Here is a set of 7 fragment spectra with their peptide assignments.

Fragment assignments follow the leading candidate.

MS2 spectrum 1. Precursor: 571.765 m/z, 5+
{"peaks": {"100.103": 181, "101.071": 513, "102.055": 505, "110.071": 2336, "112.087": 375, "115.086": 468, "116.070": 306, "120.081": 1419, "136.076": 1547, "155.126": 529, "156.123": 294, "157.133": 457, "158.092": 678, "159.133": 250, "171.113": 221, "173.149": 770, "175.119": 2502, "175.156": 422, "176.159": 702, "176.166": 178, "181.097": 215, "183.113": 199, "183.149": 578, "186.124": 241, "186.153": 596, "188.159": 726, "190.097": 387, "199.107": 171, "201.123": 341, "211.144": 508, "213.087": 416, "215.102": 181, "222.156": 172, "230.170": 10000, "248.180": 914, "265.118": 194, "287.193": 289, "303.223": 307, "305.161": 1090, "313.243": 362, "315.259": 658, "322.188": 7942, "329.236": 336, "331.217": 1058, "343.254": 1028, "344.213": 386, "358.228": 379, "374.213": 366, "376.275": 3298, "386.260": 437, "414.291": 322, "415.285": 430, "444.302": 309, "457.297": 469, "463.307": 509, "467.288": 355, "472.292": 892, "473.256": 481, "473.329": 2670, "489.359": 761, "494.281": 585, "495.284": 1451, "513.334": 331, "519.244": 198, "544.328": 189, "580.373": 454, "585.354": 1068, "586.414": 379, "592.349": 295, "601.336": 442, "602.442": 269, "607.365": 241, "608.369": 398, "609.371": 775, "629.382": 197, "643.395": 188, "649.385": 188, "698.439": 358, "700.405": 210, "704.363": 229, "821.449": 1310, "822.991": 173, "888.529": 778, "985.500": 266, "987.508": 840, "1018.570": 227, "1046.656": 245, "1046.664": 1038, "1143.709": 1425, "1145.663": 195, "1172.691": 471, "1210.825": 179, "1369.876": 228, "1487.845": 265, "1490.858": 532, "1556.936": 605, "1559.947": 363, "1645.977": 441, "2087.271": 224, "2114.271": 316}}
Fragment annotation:
mz,ion
376.275,y1 +K[TMT6plex]
473.329,y2 +P
586.414,y3 +L
1210.825,y7
343.254,b1 +[TMT6plex]-L
472.292,b2 +E
601.336,b3 +E
700.405,b4 +V
1172.691,b6 +K[TMT6plex]D
822.991,b8^2 +K[TMT6plex]D
315.259,a1
444.302,a2
102.055,immonium E
230.170,cleaved tag
Peptide call: [TMT6plex]-LEEVK[TMT6plex]DK[TMT6plex]DGK[TMT6plex]PLLPK[TMT6plex], probability 0.90
Theoretical neutral mass: 2853.7917 Da
From protein: Calpastatin (CAST, P20810)
Observed mass: 2853.789 Da
Order not fixed by the main ion series: K5-D6, K7-D8, G9-L12

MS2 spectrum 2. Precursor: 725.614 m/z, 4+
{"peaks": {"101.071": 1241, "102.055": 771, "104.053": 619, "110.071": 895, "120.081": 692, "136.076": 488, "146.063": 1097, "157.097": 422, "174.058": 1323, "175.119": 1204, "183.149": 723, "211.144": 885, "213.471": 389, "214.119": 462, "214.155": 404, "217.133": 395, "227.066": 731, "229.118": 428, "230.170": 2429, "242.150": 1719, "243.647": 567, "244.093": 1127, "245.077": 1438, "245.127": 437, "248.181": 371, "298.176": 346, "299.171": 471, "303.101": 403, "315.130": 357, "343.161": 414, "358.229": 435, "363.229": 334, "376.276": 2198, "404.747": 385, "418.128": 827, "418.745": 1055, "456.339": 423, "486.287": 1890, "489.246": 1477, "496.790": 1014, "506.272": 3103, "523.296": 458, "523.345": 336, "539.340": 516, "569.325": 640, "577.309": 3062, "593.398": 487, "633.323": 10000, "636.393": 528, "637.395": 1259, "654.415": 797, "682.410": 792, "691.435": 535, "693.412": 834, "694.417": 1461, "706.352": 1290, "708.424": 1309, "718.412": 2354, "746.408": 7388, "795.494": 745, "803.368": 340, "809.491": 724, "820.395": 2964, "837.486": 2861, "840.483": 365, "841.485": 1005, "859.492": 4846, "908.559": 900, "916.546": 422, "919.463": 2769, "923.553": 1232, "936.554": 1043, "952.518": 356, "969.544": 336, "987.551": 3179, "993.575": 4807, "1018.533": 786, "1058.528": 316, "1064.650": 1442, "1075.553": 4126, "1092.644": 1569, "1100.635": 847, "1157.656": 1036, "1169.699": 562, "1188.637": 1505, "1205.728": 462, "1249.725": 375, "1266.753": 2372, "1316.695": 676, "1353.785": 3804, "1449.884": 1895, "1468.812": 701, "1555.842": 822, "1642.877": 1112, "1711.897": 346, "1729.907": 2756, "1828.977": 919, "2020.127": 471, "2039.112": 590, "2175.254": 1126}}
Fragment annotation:
mz,ion
376.276,y1 +K[TMT6plex]
523.345,y2 +F
691.435,y4 +PA
916.546,y6 +PQ
1169.699,y8 +PR
1266.753,y9 +P
1353.785,y10 +S
1468.812,y11 +D
1555.842,y12 +S
1642.877,y13 +S
1729.907,y14 +S
577.309,y14^3
1828.977,y15 +V
2039.112,y17 +PL
174.058,b1 +[Acetyl]-M
303.101,b2 +E
418.128,b3 +D
1249.725,y9-NH3
1711.897,y14-H2O
146.063,a1
101.071,immonium Q
102.055,immonium E
104.053,immonium M
120.081,immonium F
230.170,cleaved tag
Peptide call: [Acetyl]-MEDLDQSPLVSSSDSPPRPQPAFK[TMT6plex], probability 0.99
Theoretical neutral mass: 2898.4272 Da
From protein: Reticulon-4 (RTN4, Q9NQC3)
Observed mass: 2898.427 Da
Order not fixed by the main ion series: L4-S7, P8-L9, P17-R18, P19-Q20, P21-A22

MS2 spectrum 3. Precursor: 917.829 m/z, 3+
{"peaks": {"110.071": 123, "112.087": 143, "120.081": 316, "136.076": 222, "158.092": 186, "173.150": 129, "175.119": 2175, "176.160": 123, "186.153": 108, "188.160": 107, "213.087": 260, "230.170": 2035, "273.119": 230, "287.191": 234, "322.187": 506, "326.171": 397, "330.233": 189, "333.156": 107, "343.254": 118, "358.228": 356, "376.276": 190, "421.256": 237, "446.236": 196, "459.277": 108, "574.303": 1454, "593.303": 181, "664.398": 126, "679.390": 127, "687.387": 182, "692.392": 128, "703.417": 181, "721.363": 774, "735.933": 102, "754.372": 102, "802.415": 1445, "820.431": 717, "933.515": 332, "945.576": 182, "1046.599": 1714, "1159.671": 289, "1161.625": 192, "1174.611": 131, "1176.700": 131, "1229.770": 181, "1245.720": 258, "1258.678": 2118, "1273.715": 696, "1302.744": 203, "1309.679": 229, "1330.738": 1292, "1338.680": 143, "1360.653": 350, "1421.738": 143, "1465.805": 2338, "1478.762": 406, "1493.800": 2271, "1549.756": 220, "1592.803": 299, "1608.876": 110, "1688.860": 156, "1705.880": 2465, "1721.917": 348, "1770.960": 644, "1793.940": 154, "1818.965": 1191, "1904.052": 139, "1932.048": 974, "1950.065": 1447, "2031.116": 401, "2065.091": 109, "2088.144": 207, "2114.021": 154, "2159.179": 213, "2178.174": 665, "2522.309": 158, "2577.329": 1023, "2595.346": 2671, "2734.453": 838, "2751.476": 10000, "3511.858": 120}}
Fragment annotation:
mz,ion
175.119,y1 +R
446.236,y4 +GVD
593.303,y5 +F
721.363,y7 +GA
820.431,y8 +V
933.515,y9 +I
1046.599,y10 +L
1161.625,y11 +D
1258.678,y12 +P
1421.738,y13 +Y
1478.762,y14 +G
1592.803,y15 +N
1950.065,y16 +K[TMT6plex]
2065.091,y17 +D
2178.174,y18 +I
287.191,b1 +[TMT6plex]-G
358.228,b2 +A
459.277,b3 +T
574.303,b4 +D
687.387,b5 +I
802.415,b6 +D
1159.671,b7 +K[TMT6plex]
1273.715,b8 +N
1330.738,b9 +G
1493.800,b10 +Y
1705.880,b12 +PD
1818.965,b13 +L
1932.048,b14 +I
2031.116,b15 +V
2088.144,b16 +G
2159.179,b17 +A
158.092,y1-NH3
273.119,y2-NH3
1688.860,b12-NH3
330.233,a2
1245.720,a8
1302.744,a9
1465.805,a10
1904.052,a14
2751.476,precursor
213.087,PD internal
326.171,PDL internal
333.156,GAFG internal
692.392,K[TMT6plex]NGY internal
112.087,immonium R-NH3
120.081,immonium F
136.076,immonium Y
230.170,cleaved tag
Peptide call: [TMT6plex]-GATDIDK[TMT6plex]NGYPDLIVGAFGVDR, probability 0.99
Theoretical neutral mass: 2750.4645 Da
From protein: Integrin alpha-V (ITGAV, P06756)
Observed mass: 2750.465 Da
Order not fixed by the main ion series: G19-D21

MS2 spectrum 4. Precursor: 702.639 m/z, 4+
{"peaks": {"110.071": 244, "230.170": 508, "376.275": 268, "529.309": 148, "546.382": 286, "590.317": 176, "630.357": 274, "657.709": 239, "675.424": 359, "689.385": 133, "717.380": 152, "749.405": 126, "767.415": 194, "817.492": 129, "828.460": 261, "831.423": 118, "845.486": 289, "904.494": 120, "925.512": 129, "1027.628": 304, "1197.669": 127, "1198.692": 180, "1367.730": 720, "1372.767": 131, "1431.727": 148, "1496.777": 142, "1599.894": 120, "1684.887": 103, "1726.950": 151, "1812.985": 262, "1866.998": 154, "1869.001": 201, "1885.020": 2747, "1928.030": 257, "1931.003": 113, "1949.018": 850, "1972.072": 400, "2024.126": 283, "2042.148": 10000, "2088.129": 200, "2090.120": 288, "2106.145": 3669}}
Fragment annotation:
mz,ion
529.309,y5
630.357,y6 +T
767.415,y7 +H
717.380,b4
831.423,b5 +N
1372.767,b8 +PSK[TMT6plex]
1599.894,b10 +VQ
1928.030,b13 +QAE
749.405,y7-H2O
689.385,a4
110.071,immonium H
230.170,cleaved tag
Peptide call: [TMT6plex]-MQLDNPSK[TMT6plex]VQQAELHTGSLPR, probability 0.90
Theoretical neutral mass: 2806.5165 Da
From protein: Acetyl-CoA carboxylase 1 (ACACA, Q13085)
Observed mass: 2806.527 Da
Order not fixed by the main ion series: M1-D4, P6-K8, V9-Q10, Q11-E13, G17-R21

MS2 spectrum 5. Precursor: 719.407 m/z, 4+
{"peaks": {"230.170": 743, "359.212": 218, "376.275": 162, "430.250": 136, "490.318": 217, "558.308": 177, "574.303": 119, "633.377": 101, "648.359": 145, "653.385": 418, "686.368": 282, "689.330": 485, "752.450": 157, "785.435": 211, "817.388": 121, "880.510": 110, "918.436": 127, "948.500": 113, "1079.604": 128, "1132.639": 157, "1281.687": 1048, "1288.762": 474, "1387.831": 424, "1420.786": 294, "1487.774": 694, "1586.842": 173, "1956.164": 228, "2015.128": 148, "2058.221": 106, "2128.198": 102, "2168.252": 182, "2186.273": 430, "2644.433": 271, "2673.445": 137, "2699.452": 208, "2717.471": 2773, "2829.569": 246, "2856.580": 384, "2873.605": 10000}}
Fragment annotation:
mz,ion
376.275,y1 +K[TMT6plex]
633.377,y4 +GAE
1288.762,y8
1387.831,y9 +V
2058.221,y13
2186.273,y14 +Q
574.303,b4
689.330,b5 +D
817.388,b6 +Q
918.436,b7 +T
1487.774,b10 +PK[TMT6plex]D
1586.842,b11 +V
2168.252,y14-H2O
230.170,cleaved tag
Peptide call: [TMT6plex]-SGAEDQTPK[TMT6plex]DVPNK[TMT6plex]SGAEK[TMT6plex], probability 0.90
Theoretical neutral mass: 2873.5906 Da
From protein: Trans-Golgi network integral membrane protein 2 (TGOLN2, O43493)
Observed mass: 2873.599 Da
Order not fixed by the main ion series: S1-E4, P8-D10, P12-S15, G16-E18

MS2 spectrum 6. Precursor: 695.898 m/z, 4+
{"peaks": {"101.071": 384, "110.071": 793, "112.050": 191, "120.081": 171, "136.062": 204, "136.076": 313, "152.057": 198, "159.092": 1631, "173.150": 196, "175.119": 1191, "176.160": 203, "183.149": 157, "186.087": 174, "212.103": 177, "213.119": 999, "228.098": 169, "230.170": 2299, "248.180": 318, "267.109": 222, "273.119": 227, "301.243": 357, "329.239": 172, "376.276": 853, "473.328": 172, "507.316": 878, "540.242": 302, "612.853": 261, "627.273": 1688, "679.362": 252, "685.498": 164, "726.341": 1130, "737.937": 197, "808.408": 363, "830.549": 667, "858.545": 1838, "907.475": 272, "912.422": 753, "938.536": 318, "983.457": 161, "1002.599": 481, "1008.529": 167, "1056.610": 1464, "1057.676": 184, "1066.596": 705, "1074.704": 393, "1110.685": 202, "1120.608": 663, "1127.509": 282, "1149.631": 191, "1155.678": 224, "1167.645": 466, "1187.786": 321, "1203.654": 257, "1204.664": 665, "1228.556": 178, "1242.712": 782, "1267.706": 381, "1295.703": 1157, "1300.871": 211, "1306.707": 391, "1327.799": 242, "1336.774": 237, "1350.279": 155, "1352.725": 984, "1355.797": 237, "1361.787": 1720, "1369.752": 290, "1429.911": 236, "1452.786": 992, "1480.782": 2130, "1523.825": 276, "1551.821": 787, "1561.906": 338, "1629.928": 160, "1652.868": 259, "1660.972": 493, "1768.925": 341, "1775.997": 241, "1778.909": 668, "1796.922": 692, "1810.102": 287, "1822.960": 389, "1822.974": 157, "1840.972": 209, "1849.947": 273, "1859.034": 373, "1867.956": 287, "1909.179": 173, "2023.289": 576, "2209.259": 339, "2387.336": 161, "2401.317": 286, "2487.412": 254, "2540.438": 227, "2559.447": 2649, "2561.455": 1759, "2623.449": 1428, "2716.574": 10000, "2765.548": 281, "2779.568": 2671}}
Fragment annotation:
mz,ion
376.276,y1 +K[TMT6plex]
507.316,y2 +M
679.362,y4 +GD
808.408,y5 +E
907.475,y6 +V
1361.787,y8 +PK[TMT6plex]
737.937,y9^2 +L
1561.906,y10 +S
1660.972,y11 +V
1775.997,y12 +D
329.239,b1 +[TMT6plex]-V
858.545,b4 +K[TMT6plex]GD
1120.608,b6 +M[Oxidation]D
1306.707,b8 +VS
1859.034,y13-CH4SO
1056.610,b6-CH4SO
1155.678,b7-CH4SO
1242.712,b8-CH4SO
1355.797,b9-CH4SO
1810.102,b11-CH4SO
1909.179,b12-CH4SO
301.243,a1
830.549,a4
230.170,cleaved tag
Peptide call: [TMT6plex]-VK[TMT6plex]GDM[Oxidation]DVSLPK[TMT6plex]VEGDMK[TMT6plex], probability 0.90
Theoretical neutral mass: 2779.5635 Da
From protein: Neuroblast differentiation-associated protein AHNAK (AHNAK, Q09666)
Observed mass: 2779.563 Da
Order not fixed by the main ion series: K2-D4, P10-K11, G14-D15

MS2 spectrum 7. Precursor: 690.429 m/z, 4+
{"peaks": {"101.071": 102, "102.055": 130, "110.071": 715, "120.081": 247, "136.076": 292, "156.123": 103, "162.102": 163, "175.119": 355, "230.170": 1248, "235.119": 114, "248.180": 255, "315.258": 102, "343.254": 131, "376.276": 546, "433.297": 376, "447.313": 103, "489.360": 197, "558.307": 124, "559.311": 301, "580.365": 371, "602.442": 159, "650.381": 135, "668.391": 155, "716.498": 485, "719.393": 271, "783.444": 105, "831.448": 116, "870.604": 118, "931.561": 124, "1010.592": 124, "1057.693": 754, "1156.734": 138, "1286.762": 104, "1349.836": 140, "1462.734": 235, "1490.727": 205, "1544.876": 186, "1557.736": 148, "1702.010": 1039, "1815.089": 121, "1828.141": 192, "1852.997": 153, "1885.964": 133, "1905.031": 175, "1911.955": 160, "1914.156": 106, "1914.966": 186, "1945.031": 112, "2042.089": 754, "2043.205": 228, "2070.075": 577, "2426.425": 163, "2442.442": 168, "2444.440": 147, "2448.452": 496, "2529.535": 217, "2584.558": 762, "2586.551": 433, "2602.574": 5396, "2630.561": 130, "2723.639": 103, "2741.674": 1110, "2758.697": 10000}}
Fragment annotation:
mz,ion
175.119,y1 +R
716.498,y4 +ALK[TMT6plex]
1057.693,y7 +LVE
1286.762,y9 +ND
1828.141,y12 +ALK[TMT6plex]
931.561,b4
1702.010,b9
1815.089,b10 +L
1914.156,b11 +V
2043.205,b12 +E
2758.697,precursor
101.071,immonium Q
102.055,immonium E
230.170,cleaved tag
Peptide call: [TMT6plex]-SK[TMT6plex]QEALK[TMT6plex]NDLVEALK[TMT6plex]R, probability 0.90
Theoretical neutral mass: 2757.6888 Da
From protein: F-actin-capping protein subunit beta (CAPZB, P47756)
Observed mass: 2757.687 Da
Order not fixed by the main ion series: S1-E4, A5-K7, N8-D9, A13-K15

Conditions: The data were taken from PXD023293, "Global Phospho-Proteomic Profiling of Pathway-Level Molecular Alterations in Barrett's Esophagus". Sample source (organism): Homo sapiens. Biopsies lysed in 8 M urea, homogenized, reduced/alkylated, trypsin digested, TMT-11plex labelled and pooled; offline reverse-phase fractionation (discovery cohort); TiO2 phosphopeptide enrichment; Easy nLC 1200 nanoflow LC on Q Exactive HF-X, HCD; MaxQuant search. Peptides were generated by digestion with trypsin. These spectra were measured on Q Exactive HF-X. Fragment m/z values are singly charged equivalents where a charge could be assigned, and as recorded otherwise.